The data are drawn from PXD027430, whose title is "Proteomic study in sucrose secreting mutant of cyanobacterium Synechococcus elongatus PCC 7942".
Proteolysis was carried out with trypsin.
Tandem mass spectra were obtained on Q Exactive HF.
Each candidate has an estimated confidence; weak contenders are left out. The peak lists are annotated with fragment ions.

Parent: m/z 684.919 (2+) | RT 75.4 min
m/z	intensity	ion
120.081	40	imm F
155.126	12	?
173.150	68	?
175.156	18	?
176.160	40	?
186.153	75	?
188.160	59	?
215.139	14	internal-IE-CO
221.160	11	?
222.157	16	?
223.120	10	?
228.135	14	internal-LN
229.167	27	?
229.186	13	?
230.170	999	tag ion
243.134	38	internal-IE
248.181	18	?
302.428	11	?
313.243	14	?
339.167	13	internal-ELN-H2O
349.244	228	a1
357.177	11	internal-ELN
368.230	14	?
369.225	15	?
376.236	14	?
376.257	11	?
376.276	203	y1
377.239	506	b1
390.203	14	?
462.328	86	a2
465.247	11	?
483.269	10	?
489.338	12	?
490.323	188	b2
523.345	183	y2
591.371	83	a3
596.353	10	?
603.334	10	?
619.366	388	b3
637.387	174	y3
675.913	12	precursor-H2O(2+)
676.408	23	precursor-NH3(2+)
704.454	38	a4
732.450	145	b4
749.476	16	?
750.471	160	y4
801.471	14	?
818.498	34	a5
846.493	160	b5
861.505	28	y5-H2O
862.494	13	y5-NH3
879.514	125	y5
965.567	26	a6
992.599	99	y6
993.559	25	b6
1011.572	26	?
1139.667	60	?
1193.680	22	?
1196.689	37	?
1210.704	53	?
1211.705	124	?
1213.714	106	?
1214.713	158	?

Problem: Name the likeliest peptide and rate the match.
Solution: (tmt)-FIELNFK(tmt) [secure, 99%]